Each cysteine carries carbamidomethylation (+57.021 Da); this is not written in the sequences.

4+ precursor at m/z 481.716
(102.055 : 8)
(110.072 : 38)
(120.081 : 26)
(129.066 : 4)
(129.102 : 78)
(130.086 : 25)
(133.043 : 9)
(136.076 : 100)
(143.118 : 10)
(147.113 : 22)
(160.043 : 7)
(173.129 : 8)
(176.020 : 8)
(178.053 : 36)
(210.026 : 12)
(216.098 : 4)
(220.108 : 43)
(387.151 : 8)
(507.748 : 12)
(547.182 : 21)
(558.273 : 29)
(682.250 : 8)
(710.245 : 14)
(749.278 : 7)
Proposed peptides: {"CPSSDYVTNAARSACHK": "strong, 90%"}
Chemical formula: C77H122N26O28S2; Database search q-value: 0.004; Measured neutral mass: 1922.835 Da; Order taken from the database: C1-D5, N9-H16
Marked peaks: H immonium = 110.07; y1-H2O = 129.10; y1-NH3 = 130.09; a1 = 133.04; Y immonium = 136.08; y1 = 147.11; internal TN = 216.10; internal PSSD = 387.15; y9^2 = 507.75; b5 = 547.18; y10^2 = 558.27; a6 = 682.25; b6 = 710.25

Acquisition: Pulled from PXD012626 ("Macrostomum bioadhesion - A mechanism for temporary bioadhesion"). The sample originates from Macrostomum lignano. Sample conditions: strain: DV1; material: adhesive footprints. Digestion enzyme: trypsin. Mass spectrometer Q Exactive, fragmentation HCD.